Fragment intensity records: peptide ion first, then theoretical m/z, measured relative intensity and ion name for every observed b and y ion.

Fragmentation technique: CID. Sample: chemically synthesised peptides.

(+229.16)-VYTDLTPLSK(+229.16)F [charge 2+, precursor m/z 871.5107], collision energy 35
329.239;190 b1+
492.302;160 b2+
523.344;80 y2+
575.339;10 y8++
593.350;90 b3+
610.376;180 y3+
707.395;60 y10++
708.377;999 b4+
723.460;40 y4+
788.971;430 b10++
820.513;959 y5+
821.461;609 b5+
921.561;310 y6+
922.508;649 b6+
1019.561;10 b7+
1034.645;689 y7+
1132.645;90 b8+
1149.672;150 y8+
1219.677;40 b9+
1250.719;190 y9+
1413.783;300 y10+

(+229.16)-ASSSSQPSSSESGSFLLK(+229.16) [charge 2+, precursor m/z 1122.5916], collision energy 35
376.276;200 y1+
388.239;40 b2+
475.271;90 b3+
489.360;140 y2+
562.303;130 b4+
602.444;120 y3+
649.335;190 b5+
734.398;20 y12++
749.512;290 y4+
777.394;799 b6+
836.544;50 y5+
874.447;20 b7+
893.566;110 y6+
961.479;70 b8+
972.492;30 y17++
980.598;230 y7+
1048.511;80 b9+
1109.640;60 y8+
1135.543;40 b10+
1196.672;120 y9+
1264.585;170 b11+
1283.704;140 y10+
1351.617;50 b12+
1370.736;40 y11+
1408.639;20 b13+
1467.789;999 y12+
1495.671;40 b14+
1595.848;30 y13+
1642.739;80 b15+
1682.880;100 y14+
1755.823;150 b16+
1769.912;50 y15+
1856.944;50 y16+
1868.907;150 b17+
1943.976;50 y17+

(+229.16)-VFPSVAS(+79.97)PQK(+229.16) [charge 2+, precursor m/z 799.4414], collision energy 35
329.239;190 b1+
376.276;160 y1+
476.307;330 b2+
504.334;20 y2+
513.265;20 y7++
573.360;20 b3+
601.387;999 y3+
635.326;60 y9++
660.392;50 b4+
759.460;549 b5+
768.385;170 y4+
830.497;60 b6+
839.423;30 y5+
938.491;20 y6+
997.496;20 b7+
1025.523;160 y7+
1122.576;140 y8+
1222.607;60 b9+
1269.644;50 y9+

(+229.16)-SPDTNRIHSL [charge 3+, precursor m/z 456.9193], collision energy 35
219.134;98 y2+
317.202;16 b1+
356.193;33 y3+
420.738;262 y7++
450.740;999 b6++
507.283;213 b7++
529.282;369 b3+
575.812;819 b8++
619.328;139 b9++

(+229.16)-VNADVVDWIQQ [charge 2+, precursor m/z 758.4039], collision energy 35
275.135;210 y2+
329.239;20 b1+
388.219;140 y3+
443.282;10 b2+
514.319;60 b3+
574.298;100 y4+
629.346;60 b4+
689.325;310 y5+
728.414;210 b5+
788.394;120 y6+
827.482;490 b6+
887.462;20 y7+
942.509;290 b7+
1002.489;20 y8+
1073.526;10 y9+
1128.589;440 b8+
1187.569;20 y10+
1241.673;999 b9+
1369.731;280 b10+

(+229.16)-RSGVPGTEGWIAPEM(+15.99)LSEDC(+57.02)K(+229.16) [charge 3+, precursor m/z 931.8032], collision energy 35
376.276;143 y1+
386.271;29 b1+
442.761;29 b7++
507.283;200 b8++
530.325;29 b3+
535.793;114 b9++
536.306;400 y2+
628.789;428 y8++
629.393;685 b4+
651.333;228 y3+
677.315;514 y9++
685.375;542 b11++
712.834;285 y10++
720.893;999 b12++
769.376;57 y11++
780.376;171 y4+
833.941;143 b14++
862.415;29 y12++
867.408;457 y5+
884.515;29 b7+
890.926;86 y13++
907.459;143 b15++
955.447;29 y14++
964.001;200 b16++
980.492;143 y6+
1007.517;57 b17++
1013.558;57 b8+
1070.579;86 b9+
1072.038;86 b18++
1083.008;285 y17++
1127.527;57 y7+
1129.552;314 b19++
1209.567;57 b20++
1256.570;114 y8+
1353.623;599 y9+
1369.743;228 b11+
1424.660;228 y10+
1440.780;485 b12+
1537.744;29 y11+

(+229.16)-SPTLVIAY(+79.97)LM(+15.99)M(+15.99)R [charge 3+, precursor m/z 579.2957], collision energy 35
175.119;50 y1+
317.202;20 b1+
322.154;80 y2+
413.155;80 y5++
414.255;30 b2+
448.674;400 y6++
469.190;250 y3+
505.216;999 y7++
515.303;190 b3+
554.750;559 y8++
582.274;10 y4+
611.292;20 y9++
628.387;330 b4+
661.816;10 y10++
710.342;30 y11++
727.455;879 b5+
825.303;539 y5+
840.539;390 b6+
896.341;460 y6+
911.576;40 b7+
1009.425;140 y7+
1154.606;20 b8+

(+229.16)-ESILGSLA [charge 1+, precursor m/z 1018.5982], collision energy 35
359.213;120 b1+
446.245;310 b2+
559.329;559 b3+
672.413;719 b4+
729.434;470 b5+
816.466;999 b6+
929.551;819 b7+

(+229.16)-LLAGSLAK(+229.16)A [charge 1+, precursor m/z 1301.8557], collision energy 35
447.313;60 y2+
456.338;60 b2+
518.350;80 y3+
527.375;70 b3+
584.397;60 b4+
631.434;50 y4+
671.429;160 b5+
718.466;50 y5+
775.488;140 y6+
784.513;180 b6+
846.525;140 y7+
855.550;280 b7+
959.609;210 y8+
1212.808;999 b8+

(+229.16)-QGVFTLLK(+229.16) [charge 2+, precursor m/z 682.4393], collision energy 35
358.229;490 b1+
376.276;859 y1+
415.250;350 b2+
489.360;589 y2+
514.319;959 b3+
602.444;290 y3+
661.387;549 b4+
703.492;559 y4+
762.435;290 b5+
850.560;999 y5+
875.519;470 b6+
949.628;90 y6+
988.603;529 b7+
1006.650;819 y7+

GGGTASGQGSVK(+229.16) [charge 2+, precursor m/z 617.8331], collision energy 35
273.119;70 b4+
344.156;90 b5+
376.276;999 y1+
431.188;80 b6+
446.258;90 y7++
475.344;430 y2+
481.777;120 y8++
488.210;60 b7+
532.301;100 y9++
560.812;180 y10++
562.376;280 y3+
589.322;100 y11++
673.290;40 b9+
747.456;240 y5+
760.322;100 b10+
804.478;619 y6+
859.390;210 b11+
891.510;609 y7+
962.547;130 y8+